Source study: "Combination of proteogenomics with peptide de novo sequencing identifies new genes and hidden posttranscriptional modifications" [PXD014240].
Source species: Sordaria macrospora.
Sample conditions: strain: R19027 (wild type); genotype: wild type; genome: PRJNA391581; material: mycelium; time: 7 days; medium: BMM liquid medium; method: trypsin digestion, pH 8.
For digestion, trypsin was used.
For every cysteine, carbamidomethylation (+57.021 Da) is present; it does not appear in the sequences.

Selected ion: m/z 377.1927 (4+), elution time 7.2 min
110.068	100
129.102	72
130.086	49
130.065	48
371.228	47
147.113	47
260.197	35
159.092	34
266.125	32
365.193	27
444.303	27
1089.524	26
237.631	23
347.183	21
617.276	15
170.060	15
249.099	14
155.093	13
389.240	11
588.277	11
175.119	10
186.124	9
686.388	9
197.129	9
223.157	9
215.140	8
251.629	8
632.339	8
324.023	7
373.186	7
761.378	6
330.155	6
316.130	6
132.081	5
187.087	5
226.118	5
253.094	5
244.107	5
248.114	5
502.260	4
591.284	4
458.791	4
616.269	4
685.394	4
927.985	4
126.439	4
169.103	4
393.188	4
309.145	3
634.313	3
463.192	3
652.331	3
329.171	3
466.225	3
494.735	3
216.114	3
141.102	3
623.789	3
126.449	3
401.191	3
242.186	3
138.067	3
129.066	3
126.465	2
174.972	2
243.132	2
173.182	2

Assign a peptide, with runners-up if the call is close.
HQVHDKEGWELK
Confidence in the match: 99%

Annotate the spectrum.
147.113 = y(1); 260.197 = y(2); 389.240 = y(3); 632.339 = y(5); 761.378 = y(6); 266.125 = b(2); 365.193 = b(3); 502.260 = b(4); 251.629 = b(4)++; 617.276 = b(5); 309.145 = b(5)++; 373.186 = b(6)++; 466.225 = b(8)++; 623.789 = b(10)++; 129.102 = y(1)-H2O; 130.086 = y(1)-NH3; 242.186 = y(2)-H2O; 371.228 = y(3)-H2O; 248.114 = b(2)-H2O; 249.099 = b(2)-NH3; 347.183 = b(3)-H2O; 215.140 = internal EL-CO; 216.114 = internal GW-CO; 243.132 = internal EL; 244.107 = internal GW; 253.094 = internal HD; 316.130 = internal WE; 110.068 = H immonium; 159.092 = W immonium

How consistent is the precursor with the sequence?
Error -0.4 ppm vs. calculated m/z 377.1928.

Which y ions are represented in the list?
y1, y2, y3, y5 and y6.

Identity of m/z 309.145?
The peak at m/z 309.145 is assigned to b(5)++, which represents the first 5 residues (HQVHD), charge 2+.

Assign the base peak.
m/z: 110.068 | Ion: H immonium | Description: the immonium ion of histidine